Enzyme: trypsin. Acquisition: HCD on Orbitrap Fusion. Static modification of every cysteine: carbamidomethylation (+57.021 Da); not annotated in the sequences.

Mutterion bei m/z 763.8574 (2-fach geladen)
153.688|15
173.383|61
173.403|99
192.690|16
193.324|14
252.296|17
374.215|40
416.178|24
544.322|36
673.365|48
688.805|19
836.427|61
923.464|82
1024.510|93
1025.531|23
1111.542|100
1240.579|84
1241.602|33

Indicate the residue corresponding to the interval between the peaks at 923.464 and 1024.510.
That is a gap of 101.046, so it matches threonine (T) (residue mass 101.048).

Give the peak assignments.
  374.215 y3 +AQR
  544.322 y5 +AV
  673.365 y6 +Q[+0.9840]
  836.427 y7 +Y
  923.464 y8 +S
  1024.510 y9 +T
  1111.542 y10 +S
  1240.579 y11 +E
  416.178 b4

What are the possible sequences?
  ASQESTSYQ[+0.9840]AVAQR: 99%

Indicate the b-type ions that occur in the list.
b4.

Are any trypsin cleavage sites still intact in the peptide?
None present.

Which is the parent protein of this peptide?
Cysteine--tRNA ligase (cysS2, A0A0D8FT03), residues 78 to 91.